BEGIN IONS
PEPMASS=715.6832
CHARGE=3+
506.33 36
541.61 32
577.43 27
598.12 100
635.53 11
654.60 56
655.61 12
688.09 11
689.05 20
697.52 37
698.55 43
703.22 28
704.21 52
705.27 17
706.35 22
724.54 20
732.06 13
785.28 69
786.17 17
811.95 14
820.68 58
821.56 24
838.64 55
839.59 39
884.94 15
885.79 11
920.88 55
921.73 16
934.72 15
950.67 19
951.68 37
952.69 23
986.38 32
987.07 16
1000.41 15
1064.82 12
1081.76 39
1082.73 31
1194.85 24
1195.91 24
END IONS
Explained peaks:
y4: 506.33
y5 +A: 577.43
y6 +F: 724.54
y7 +N: 838.64
y8 +L: 951.68
y9 +I: 1064.82
y12(2+) +EEA: 697.52
b9: 1081.76
b9(2+): 541.61
b10 +I: 1194.85
b10(2+): 598.12
b11(2+) +L: 654.60
b13(2+) +NF: 785.28
b14(2+) +A: 820.68
b15(2+) +E: 884.94
b16(2+) +A: 920.88
b17(2+) +M: 986.38
y8-NH3: 934.72
b5-H2O: 635.53
y8 13C: 952.69
b9 13C: 1082.73
Candidate peptides:
- M[+15.9949]TYLQVEEAILNFAEAMR, strong
Elemental formula: C94H149N23O30S2; Precursor mass error: -0.2 ppm; Matched intensity: 66%; Order not fixed by the main ion series: M1-V6, E7-A9

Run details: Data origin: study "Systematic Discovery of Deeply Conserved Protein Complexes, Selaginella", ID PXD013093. The sample comes from Selaginella moellendorffii. Recorded for this sample: run type: fraction series; material: green tissue; extract: native protein extract, size exclusion chromatography; fraction: SEC fraction 20. The protease here was trypsin. The instrument in this experiment was Orbitrap Fusion Lumos. Low-resolution MS/MS; allow 0.5 m/z on fragment masses.